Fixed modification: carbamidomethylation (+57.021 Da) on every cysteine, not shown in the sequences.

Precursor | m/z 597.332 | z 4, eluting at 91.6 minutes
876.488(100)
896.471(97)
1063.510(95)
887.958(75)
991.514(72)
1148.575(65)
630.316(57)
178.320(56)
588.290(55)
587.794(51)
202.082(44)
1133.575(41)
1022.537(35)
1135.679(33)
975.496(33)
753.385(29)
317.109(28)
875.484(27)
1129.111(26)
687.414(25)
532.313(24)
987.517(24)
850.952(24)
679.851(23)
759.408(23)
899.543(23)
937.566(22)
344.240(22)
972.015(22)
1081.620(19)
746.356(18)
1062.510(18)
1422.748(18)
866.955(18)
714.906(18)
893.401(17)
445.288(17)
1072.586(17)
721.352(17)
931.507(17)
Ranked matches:
- IGRTEIEGSGVLCKEDIVAVLK	probable
Modifications: only the fixed ones
Chemical formula: C103H180N28O34S
Calculated monoisotopic mass: 2385.2937 Da
Share of listed intensity explained: 15%
Cleavages seen: 6 of 21
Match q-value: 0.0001
Assigned peaks:
876.488(100) <none>
896.471(97) <none>
1063.510(95) <none>
887.958(75) <none>
991.514(72) <none>
1148.575(65) <none>
630.316(57) <none>
178.320(56) <none>
588.290(55) <none>
587.794(51) <none>
202.082(44) <none>
1133.575(41) <none>
1022.537(35) <z(19)++>
1135.679(33) <none>
975.496(33) <none>
753.385(29) <none>
317.109(28) <none>
875.484(27) <none>
1129.111(26) <c(21)++>
687.414(25) <c(6)>
532.313(24) <none>
987.517(24) <c(18)++>
850.952(24) <z(16)++>
679.851(23) <none>
759.408(23) <c(14)++>
899.543(23) <none>
937.566(22) <none>
344.240(22) <c(3)>
972.015(22) <z(18)++>
1081.620(19) <none>
746.356(18) <none>
1062.510(18) <none>
1422.748(18) <none>
866.955(18) <none>
714.906(18) <none>
893.401(17) <none>
445.288(17) <c(4)>
1072.586(17) <none>
721.352(17) <none>
931.507(17) <none>

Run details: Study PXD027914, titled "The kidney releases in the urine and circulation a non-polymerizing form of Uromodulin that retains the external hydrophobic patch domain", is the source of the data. Sample conditions: organism: Homo sapiens; method: Orbitrap Fusion Lumos, trypsin digest, EThcD. The digesting enzyme was trypsin. The fragments were produced by EThcD.